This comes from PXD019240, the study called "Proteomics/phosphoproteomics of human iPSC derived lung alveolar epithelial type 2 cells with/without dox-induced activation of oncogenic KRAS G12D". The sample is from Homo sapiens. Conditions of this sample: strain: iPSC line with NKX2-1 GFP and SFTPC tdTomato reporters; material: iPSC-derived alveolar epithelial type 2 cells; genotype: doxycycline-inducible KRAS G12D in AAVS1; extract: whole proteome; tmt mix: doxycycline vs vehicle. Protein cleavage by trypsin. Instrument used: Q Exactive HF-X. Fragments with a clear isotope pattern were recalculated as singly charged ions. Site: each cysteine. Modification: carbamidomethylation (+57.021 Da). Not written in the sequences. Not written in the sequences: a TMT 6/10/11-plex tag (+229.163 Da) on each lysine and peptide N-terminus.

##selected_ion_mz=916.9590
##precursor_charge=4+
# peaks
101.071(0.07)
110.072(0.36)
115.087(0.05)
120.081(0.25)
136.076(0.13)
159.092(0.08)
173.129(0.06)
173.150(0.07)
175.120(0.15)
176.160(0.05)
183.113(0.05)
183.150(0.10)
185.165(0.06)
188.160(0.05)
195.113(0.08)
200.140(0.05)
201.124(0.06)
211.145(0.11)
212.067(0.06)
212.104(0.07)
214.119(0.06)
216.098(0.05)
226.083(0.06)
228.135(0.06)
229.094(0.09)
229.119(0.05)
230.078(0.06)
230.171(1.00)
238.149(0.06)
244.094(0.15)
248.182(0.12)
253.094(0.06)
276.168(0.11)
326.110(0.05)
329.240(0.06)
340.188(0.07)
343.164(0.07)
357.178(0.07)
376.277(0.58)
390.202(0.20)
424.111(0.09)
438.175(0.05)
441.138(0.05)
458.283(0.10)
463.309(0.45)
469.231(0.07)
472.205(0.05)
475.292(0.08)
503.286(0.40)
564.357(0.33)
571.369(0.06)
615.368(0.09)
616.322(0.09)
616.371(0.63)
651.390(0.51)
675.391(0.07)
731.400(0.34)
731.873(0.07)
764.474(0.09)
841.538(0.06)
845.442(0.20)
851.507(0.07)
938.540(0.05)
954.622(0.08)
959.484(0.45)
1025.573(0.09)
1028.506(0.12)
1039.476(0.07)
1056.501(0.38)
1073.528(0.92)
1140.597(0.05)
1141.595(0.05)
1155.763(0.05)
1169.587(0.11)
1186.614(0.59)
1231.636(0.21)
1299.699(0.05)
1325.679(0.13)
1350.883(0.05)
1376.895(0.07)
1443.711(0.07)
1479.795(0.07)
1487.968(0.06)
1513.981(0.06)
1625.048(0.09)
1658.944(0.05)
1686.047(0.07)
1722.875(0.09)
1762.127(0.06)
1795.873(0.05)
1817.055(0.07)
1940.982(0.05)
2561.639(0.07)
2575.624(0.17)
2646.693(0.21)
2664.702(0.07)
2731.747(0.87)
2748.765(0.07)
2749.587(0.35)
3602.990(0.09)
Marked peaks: 376.277 y1; 463.309 y2; 564.357 y3; 651.390 y4; 764.474 y5; 851.507 y6; 938.540 y7; 1025.573 y8; 1140.597 y9; 1325.679 y11; 731.873 y12 2+; 1795.873 y15; 390.202 b1; 503.286 b2; 616.371 b3; 731.400 b4; 845.442 b5; 959.484 b6; 1073.528 b7; 1186.614 b8; 1299.699 b9; 1056.501 b7-NH3; 1169.587 b8-NH3; 475.292 a2; 173.129 int(SL-CO); 183.113 int(SL-H2O); 200.140 int(NL-CO); 201.124 int(SL); 214.119 int(VN); 216.098 int(NE-CO); 226.083 int(NE-H2O); 228.135 int(NL); 229.094 int(NN); 229.119 int(ID); 230.078 int(DN); 244.094 int(NE); 253.094 int(DH); 343.164 int(IDN); 357.178 int(NEL); 438.175 int(DHGQ); 472.205 int(NELD); 101.071 immonium Q; 110.072 immonium H; 120.081 immonium F; 230.171 cleaved tag; 1141.595 y9 iso1
Possible peptides:
#1 CIIDNNNLLVNELDFADHGQDSSSLSTSK, probability 99%
Modifications: only the fixed ones
Calculated monoisotopic mass: 3663.8092 Da
Precursor mass error: -0.6 ppm
Matched intensity: 64%
Cleavages seen: 21 of 28
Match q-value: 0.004
From protein: Terminal uridylyltransferase 4 (TUT4, Q5TAX3)
Protein positions: 776-804
Species: Homo sapiens